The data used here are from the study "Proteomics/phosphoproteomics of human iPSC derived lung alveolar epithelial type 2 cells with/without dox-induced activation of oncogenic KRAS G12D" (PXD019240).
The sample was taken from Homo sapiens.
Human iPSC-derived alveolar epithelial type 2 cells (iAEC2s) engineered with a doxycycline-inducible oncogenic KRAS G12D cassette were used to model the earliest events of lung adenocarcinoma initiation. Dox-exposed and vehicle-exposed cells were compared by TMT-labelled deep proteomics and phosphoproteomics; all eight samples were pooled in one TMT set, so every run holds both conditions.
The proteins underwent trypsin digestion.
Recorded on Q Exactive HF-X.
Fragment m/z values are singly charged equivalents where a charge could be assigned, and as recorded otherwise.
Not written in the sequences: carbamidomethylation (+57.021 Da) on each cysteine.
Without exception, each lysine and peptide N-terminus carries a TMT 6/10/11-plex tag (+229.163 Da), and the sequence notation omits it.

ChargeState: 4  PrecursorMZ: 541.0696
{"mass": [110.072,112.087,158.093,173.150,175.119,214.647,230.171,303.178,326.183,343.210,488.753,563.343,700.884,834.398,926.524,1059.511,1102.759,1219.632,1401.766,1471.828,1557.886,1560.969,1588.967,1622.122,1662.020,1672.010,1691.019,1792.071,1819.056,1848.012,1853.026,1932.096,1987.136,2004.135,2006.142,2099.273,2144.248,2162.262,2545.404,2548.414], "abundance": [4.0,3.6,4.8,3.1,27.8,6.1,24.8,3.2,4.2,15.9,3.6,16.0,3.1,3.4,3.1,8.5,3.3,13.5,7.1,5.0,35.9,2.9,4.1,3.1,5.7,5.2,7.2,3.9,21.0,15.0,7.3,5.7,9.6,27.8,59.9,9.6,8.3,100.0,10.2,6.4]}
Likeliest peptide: SAKKPQSSSTEPAR (fairly high, 90%)
Monoisotopic mass: 2160.2471 Da
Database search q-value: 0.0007
Taxon: Homo sapiens
Fragment annotation: 112.087 is imm R-NH3; 158.093 is y1-NH3; 175.119 is y1; 230.171 is cleaved tag; 326.183 is y3-NH3; 343.210 is y3; 834.398 is y8; 1059.511 is y10; 1102.759 is b4; 1560.969 is a9; 1588.967 is b9; 1672.010 is b10-H2O; 1819.056 is b11; 1987.136 is b13